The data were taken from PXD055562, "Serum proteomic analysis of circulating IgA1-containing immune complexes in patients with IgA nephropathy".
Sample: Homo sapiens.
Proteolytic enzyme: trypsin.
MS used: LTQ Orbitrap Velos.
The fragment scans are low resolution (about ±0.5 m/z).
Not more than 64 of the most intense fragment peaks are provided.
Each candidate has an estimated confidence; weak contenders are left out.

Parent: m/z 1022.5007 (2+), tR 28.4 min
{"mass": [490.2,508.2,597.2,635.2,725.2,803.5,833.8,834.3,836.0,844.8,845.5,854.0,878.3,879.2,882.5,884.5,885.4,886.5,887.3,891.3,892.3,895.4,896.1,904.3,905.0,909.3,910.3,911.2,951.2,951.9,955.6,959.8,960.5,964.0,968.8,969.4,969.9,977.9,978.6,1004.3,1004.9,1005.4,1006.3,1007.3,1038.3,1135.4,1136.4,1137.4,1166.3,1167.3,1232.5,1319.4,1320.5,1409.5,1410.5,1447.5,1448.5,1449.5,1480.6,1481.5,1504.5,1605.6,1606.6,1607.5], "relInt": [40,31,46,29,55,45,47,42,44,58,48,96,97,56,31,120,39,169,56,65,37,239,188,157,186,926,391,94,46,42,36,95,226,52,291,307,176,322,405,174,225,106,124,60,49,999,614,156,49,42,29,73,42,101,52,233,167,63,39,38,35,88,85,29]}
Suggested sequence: YLTWASRQEPSQGTTTFA
How sure: 99%
Mods: none
Formula: C91H134N24O30
Mass error: +8.4 ppm
Share of listed intensity explained: 59%
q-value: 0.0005
Taxon: Homo sapiens
Precursor neutral mass: 2042.987 Da
Peak annotations: y6 597.2 | b5 635.2 | y7 725.2 | y15 2+ 833.8 | b15 2+ 854.0 | b7 878.3 | b7 isotope 879.2 | y16 2+ 884.5 | y9-H2O 891.3 | b16 2+ 904.3 | y9 909.3 | y9 isotope 910.3 | b17 2+ 977.9 | b8 1006.3 | b8 isotope 1007.3 | y10 1038.3 | b9 1135.4 | b9 isotope 1136.4 | y11 1166.3 | y11 isotope 1167.3 | b10 1232.5 | b11 1319.4 | b11 isotope 1320.5 | y13 1409.5 | y13 isotope 1410.5 | b12 1447.5 | b12 isotope 1448.5 | y14 1480.6 | y14 isotope 1481.5 | b13 1504.5 | b14 1605.6 | b14 isotope 1606.6